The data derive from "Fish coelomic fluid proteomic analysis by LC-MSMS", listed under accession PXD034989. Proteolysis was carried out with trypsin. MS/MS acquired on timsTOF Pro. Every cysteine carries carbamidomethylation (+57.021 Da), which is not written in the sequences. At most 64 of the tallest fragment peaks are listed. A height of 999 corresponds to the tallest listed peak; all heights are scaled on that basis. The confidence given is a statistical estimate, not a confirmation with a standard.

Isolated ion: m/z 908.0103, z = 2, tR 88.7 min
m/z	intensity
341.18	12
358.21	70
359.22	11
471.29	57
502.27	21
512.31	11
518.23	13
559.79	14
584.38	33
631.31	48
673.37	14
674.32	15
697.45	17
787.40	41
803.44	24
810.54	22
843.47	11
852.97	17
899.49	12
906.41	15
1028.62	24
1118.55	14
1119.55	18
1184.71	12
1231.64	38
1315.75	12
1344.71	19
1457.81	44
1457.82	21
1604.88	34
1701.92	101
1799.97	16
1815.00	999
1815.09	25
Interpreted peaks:
y3 +PNK	358.21
y4 +L	471.29
y5 +L	584.38
y6 +I	697.45
y7 +L	810.54
y9 +SM	1028.62
y11 +GV	1184.71
y14 +YQE	1604.88
y15 +P	1701.92
b4	502.27
b5 +E	631.31
b7 +GV	787.40
b10 +SML	1118.55
b11 +I	1231.64
b12 +L	1344.71
b13 +L	1457.81
y3-NH3	341.18
precursor-NH3²⁺	899.49
precursor	1815.00
internal PYQE	518.23
internal PYQEGV	674.32
b10 13C	1119.55
Call: LPYQEGVSMLILLPNK, 0.99
Explained intensity: 90% | Residues whose order the peaks leave open: Y3-Q4, G6-V7, S8-M9, P14-K16